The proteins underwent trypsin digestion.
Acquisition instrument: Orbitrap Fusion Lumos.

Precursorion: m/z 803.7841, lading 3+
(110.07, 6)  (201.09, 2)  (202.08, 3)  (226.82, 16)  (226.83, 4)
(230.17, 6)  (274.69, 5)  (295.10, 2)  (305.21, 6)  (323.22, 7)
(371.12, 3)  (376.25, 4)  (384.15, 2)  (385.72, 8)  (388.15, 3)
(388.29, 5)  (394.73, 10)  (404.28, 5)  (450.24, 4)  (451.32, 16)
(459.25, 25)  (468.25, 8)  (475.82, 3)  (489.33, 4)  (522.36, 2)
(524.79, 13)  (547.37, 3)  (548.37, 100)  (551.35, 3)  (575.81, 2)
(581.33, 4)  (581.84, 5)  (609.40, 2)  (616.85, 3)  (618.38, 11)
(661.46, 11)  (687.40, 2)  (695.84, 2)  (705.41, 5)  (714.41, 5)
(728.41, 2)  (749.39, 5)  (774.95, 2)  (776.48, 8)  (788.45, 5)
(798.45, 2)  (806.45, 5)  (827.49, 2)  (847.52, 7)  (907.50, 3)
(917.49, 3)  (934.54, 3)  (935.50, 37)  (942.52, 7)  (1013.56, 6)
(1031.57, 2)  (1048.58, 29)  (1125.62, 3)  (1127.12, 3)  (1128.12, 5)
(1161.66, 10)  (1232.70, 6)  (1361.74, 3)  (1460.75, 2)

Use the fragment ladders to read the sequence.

Precursor m/z 803.7841 at 3+ works out to 2408.330 Da neutral mass.

y ions read from the C-terminal end; the starting point is water plus a proton (19.018):
y1 451.32: +432.30 = K(+304.21)
y2 548.37: +97.05 = P
y3 661.46: +113.09 = L/I
y4 776.48: +115.02 = D
y5 847.52: +71.04 = A
y6 934.54: +87.02 = S
Remaining mass between the last y ion and MH+: 1474.80 = a gap of unknown composition

From a start of one proton (1.007), the b ions read from the N-terminal end:
b1 376.25: +375.24 = A with the terminal +304.21
b2 489.33: +113.08 = L/I
b3 618.38: +129.05 = E
b4 705.41: +87.03 = S
b5 806.45: +101.04 = T
b6 935.50: +129.05 = E
b7 1048.58: +113.08 = L/I
b8 1161.66: +113.08 = L/I
b9 1232.70: +71.04 = A
b10 1361.74: +129.04 = E

The complement of y 934.54 lies 114.07 from b 1361.74: N

The matching sequence is (+304.21)-ALESTELLAENSADLPK(+304.21), which has a calculated mass of 2408.330 Da. The masses do not tell L from I, so that choice is not read from the ladders.

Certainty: secure
Annotation: 201.09 (int. AE) | 202.08 (int. NS) | 274.69 (y2(2+)) | 305.21 (whole tag) | 376.25 (b1) | 388.15 (int. NSAD) | 451.32 (y1) | 489.33 (b2) | 548.37 (y2) | 618.38 (b3) | 661.46 (y3) | 687.40 (b4-H2O) | 705.41 (b4) | 776.48 (y4) | 788.45 (b5-H2O) | 806.45 (b5) | 847.52 (y5) | 907.50 (a6) | 917.49 (b6-H2O) | 934.54 (y6) | 935.50 (b6) | 1031.57 (y7-NH3) | 1048.58 (b7) | 1161.66 (b8) | 1232.70 (b9) | 1361.74 (b10)